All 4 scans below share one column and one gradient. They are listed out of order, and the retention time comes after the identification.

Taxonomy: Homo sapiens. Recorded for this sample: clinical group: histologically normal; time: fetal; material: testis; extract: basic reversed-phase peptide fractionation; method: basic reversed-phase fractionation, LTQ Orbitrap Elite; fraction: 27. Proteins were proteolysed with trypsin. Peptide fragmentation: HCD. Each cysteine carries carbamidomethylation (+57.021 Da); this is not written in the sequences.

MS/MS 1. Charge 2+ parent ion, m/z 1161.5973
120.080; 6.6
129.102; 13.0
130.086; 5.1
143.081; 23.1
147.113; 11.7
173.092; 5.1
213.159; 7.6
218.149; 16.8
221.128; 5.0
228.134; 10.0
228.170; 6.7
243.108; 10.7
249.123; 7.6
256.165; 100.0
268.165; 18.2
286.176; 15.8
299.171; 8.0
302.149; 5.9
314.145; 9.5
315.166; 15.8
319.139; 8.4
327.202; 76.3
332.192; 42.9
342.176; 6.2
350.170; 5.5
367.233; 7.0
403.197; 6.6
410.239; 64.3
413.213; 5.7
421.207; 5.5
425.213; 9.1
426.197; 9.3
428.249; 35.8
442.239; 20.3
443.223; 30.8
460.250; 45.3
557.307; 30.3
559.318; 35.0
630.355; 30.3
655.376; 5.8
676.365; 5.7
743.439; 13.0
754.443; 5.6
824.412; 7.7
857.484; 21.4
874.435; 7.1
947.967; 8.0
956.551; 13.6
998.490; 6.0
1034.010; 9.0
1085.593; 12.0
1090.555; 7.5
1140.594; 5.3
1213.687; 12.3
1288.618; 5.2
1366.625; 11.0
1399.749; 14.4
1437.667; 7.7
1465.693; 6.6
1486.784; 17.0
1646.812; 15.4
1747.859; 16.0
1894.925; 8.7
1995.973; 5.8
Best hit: [Carbamyl]-VIATFTCSGEKEVNLAVQNAK
Probability: 99%
What each peak is: 120.08 imm F, 129.10 y1-H2O+, 130.09 y1-NH3+, 143.08 b1+, 147.11 y1+, 173.09 internal AT, 218.15 y2+, 221.13 internal TF-CO, 228.13 internal NL, 228.17 a2+, 243.11 internal QN, 249.12 internal TF, 256.17 b2+, 268.17 internal IAT-H2O, 286.18 internal IAT, 299.17 internal NLA, 314.15 internal QNA, 315.17 y3-NH3+, 327.20 b3+, 332.19 y3+, 342.18 internal VQN, 350.17 internal TFT, 410.24 b4-H2O+, 413.21 internal AVQN, 421.21 internal ATFT, 428.25 b4+, 442.24 y4-H2O+, 443.22 y4-NH3+, 460.25 y4+, 557.31 b5-H2O+, 559.32 y5+, 630.36 y6+, 676.37 b6+, 743.44 y7+, 857.48 y8+, 874.44 y16++, 947.97 y17++, 956.55 y9+, 998.49 y18++, 1034.01 y19++, 1085.59 y10+, 1090.56 y20++, 1213.69 y11+, 1366.63 b12+, 1399.75 y13+, 1465.69 b13+, 1486.78 y14+, 1646.81 y15+, 1747.86 y16+, 1894.93 y17+, 1995.97 y18+
Eluted at 64.4 min

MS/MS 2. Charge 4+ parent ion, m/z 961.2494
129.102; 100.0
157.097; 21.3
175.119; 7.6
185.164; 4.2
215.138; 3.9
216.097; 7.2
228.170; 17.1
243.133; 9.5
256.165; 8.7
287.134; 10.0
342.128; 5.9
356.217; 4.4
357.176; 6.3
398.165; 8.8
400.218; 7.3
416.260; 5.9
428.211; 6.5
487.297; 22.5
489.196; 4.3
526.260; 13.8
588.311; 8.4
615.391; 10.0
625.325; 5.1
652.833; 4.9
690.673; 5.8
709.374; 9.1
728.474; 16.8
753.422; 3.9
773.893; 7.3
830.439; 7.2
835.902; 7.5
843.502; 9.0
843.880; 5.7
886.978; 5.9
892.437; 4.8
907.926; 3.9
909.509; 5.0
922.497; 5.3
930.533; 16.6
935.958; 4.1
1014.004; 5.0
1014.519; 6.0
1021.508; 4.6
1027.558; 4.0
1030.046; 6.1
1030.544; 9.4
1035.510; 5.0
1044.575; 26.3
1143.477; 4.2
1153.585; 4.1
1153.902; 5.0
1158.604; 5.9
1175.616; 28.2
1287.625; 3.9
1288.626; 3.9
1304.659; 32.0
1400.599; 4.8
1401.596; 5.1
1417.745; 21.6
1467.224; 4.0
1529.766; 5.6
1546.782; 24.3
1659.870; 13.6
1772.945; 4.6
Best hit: [Carbamyl]-IVKPNGEKPDEFESGISQALLELEMNSDLKAQLR
Probability: 99%
What each peak is: 129.10 a1+, 157.10 b1+, 175.12 y1+, 215.14 internal LE-CO, 216.10 internal SQ, 228.17 a2+, 243.13 internal LE, 256.17 b2+, 287.13 internal SQA, 342.13 internal PDE, 356.22 internal LLE, 398.17 internal PNGE, 400.22 internal ISQA, 416.26 y3+, 487.30 y4+, 489.20 internal PDEF, 526.26 internal PNGEK, 588.31 y10++, 615.39 y5+, 652.83 y11++, 690.67 b19+++, 709.37 y12++, 728.47 y6+, 773.89 y13++, 830.44 y14++, 835.90 b15++, 843.50 y7+, 886.98 y15++, 892.44 b16++, 909.51 b8+, 922.50 y16++, 930.53 y8+, 935.96 b17++, 1027.56 y9-NH3+, 1030.05 y18++, 1030.54 y18++ iso1, 1035.51 b19++, 1044.58 y9+, 1158.60 y21++, 1175.62 y10+, 1287.63 y11-NH3+, 1288.63 y11-NH3+ iso1, 1304.66 y11+, 1417.75 y12+, 1467.22 y26++, 1529.77 y13-NH3+, 1546.78 y13+, 1659.87 y14+, 1772.95 y15+
Eluted at 68.9 min

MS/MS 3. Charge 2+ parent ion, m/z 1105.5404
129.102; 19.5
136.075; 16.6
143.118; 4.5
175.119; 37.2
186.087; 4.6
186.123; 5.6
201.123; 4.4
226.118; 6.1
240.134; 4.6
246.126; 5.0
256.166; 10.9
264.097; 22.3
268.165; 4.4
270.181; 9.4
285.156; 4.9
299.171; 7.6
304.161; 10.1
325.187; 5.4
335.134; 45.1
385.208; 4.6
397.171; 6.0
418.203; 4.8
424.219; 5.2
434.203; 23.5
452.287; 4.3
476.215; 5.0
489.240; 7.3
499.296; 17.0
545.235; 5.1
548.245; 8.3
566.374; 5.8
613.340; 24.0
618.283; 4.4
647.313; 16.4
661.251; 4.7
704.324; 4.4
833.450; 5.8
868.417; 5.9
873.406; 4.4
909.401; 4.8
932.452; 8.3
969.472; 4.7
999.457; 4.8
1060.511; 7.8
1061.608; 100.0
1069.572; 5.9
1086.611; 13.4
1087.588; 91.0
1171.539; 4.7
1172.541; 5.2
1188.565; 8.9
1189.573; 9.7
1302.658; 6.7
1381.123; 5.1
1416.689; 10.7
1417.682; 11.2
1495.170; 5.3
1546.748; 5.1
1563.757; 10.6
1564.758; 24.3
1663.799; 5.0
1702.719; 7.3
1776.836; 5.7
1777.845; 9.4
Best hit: [Carbamyl]-GYAVNVFDIQQGFDNPQVR
Probability: 99%
What each peak is: 136.08 imm Y, 175.12 y1+, 264.10 b2+, 285.16 internal AVN, 325.19 internal PQV, 335.13 b3+, 434.20 b4+, 476.22 internal NVFD, 499.30 y4+, 548.25 b5+, 613.34 y5+, 647.31 b6+, 909.40 b8+, 932.45 y8+, 1060.51 y9+, 1171.54 y10-NH3+, 1172.54 y10-NH3+ iso1, 1188.57 y10+, 1189.57 y10+ iso1, 1416.69 y12+, 1417.68 y12+ iso1, 1563.76 y13+
Eluted at 66.0 min

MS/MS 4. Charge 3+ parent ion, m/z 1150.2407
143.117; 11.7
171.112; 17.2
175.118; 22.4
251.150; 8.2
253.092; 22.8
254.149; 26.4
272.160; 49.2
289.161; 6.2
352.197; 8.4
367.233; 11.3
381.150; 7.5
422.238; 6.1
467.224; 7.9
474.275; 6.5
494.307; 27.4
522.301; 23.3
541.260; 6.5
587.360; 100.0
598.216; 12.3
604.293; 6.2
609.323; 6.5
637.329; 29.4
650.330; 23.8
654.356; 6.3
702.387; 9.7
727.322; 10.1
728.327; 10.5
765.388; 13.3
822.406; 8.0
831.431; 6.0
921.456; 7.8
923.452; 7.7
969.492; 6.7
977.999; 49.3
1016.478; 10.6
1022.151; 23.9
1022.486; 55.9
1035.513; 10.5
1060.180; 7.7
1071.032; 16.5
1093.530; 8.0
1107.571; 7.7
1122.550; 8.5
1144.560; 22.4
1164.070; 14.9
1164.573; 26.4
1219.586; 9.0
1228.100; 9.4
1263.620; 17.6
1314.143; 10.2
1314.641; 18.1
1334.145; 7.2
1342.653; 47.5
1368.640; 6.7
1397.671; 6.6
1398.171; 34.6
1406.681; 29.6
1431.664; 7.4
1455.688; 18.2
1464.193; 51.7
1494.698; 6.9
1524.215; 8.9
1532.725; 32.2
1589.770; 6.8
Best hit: AVTLHDQGTAQWADLSSQFYLREEDIGKNR
Probability: 99%
What each peak is: 143.12 a2+, 171.11 b2+, 175.12 y1+, 251.15 internal LH, 253.09 internal HD, 254.15 b3-H2O+, 272.16 b3+, 289.16 y2+, 352.20 internal TLH, 367.23 b4-H2O+, 381.15 internal HDQ, 467.22 internal TLHD, 474.28 y4+, 494.31 a5+, 522.30 b5+, 587.36 y5+, 637.33 b6+, 702.39 y6+, 765.39 b7+, 822.41 b8+, 831.43 y7+, 921.46 y15++, 923.45 b9+, 969.49 y16-NH3++, 978.00 y16++, 1035.51 y17++, 1071.03 y18++, 1093.53 y28+++, 1122.55 b11+, 1144.56 prec-NH3+++, 1164.07 y19++, 1164.57 y19++ iso1, 1219.59 y20-NH3++, 1228.10 y20++, 1263.62 y21++, 1314.14 y22++, 1314.64 y22++ iso1, 1334.15 y23-NH3++, 1342.65 y23++, 1397.67 y24-H2O++, 1398.17 y24-NH3++, 1406.68 y24++, 1431.66 b25++, 1455.69 y25-NH3++, 1464.19 y25++, 1494.70 b14+, 1524.22 y26-NH3++, 1532.73 y26++, 1589.77 b15-H2O+
Eluted at 49.4 min